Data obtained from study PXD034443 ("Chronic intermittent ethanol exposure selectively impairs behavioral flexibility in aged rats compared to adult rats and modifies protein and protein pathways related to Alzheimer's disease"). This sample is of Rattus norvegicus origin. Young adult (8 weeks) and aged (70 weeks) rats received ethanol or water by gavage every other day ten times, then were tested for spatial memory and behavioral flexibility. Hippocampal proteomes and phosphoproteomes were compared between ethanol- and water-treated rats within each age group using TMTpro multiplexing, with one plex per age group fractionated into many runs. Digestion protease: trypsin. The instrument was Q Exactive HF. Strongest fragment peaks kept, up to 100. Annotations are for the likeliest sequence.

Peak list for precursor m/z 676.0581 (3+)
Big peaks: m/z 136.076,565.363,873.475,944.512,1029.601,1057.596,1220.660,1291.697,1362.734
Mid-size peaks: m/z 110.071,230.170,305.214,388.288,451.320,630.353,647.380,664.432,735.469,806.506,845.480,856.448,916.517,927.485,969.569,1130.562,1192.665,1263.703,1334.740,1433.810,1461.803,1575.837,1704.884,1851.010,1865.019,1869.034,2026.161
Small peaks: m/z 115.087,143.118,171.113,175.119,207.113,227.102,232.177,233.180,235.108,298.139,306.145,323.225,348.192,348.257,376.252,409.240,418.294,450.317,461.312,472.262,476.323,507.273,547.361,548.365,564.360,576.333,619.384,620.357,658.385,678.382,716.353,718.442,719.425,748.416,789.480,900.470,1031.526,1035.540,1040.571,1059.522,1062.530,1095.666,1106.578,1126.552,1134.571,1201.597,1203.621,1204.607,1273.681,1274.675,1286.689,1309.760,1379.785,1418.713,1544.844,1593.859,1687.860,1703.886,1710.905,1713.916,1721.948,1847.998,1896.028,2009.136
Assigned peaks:
* 451.320 = y1 +K[TMTpro]
* 565.363 = y2 +N
* 664.432 = y3 +V
* 735.469 = y4 +A
* 806.506 = y5 +A
* 969.569 = y6 +Y
* 1379.785 = y10
* 461.312 = b1 +[TMTpro]-R
* 647.380 = b3 +GE
* 873.475 = b5 +PE
* 944.512 = b6 +A
* 1057.596 = b7 +L
* 1220.660 = b8 +Y
* 1291.697 = b9 +A
* 1362.734 = b10 +A
* 1461.803 = b11 +V
* 1575.837 = b12 +N
* 718.442 = y4-NH3
* 789.480 = y5-NH3
* 630.353 = b3-NH3
* 856.448 = b5-NH3
* 927.485 = b6-NH3
* 1040.571 = b7-NH3
* 1273.681 = b9-H2O
* 1274.675 = b9-NH3
* 619.384 = a3
* 845.480 = a5
* 916.517 = a6
* 1029.601 = a7
* 1192.665 = a8
* 1263.703 = a9
* 1334.740 = a10
* 1433.810 = a11
* 2026.161 = precursor
* 143.118 = int AV-CO
* 171.113 = int AV
* 207.113 = int YA-CO
* 227.102 = int EP
* 235.108 = int YA
* 298.139 = int PEA
* 306.145 = int YAA
* 348.192 = int ALY
* 136.076 = Y immonium
* 305.214 = whole tag
Best candidate: [TMTpro]-RGEPEALYAAVNK[TMTpro] [0.99]
Modified residues: a TMTpro tag on the N-terminus and a TMTpro tag on K13
Monoisotopic mass: 2025.1504 Da
Precursor error: +1.0 ppm
Explained intensity: 81%
Cleavages seen: 10 of 12
Protein match: Intersectin 2 (Itsn2, A0A8I6A8K6)
Position in protein: 980-992
Taxon: Rattus norvegicus
Measured neutral mass: 2025.152 Da
Residues whose order the peaks leave open: G2-E3, P4-E5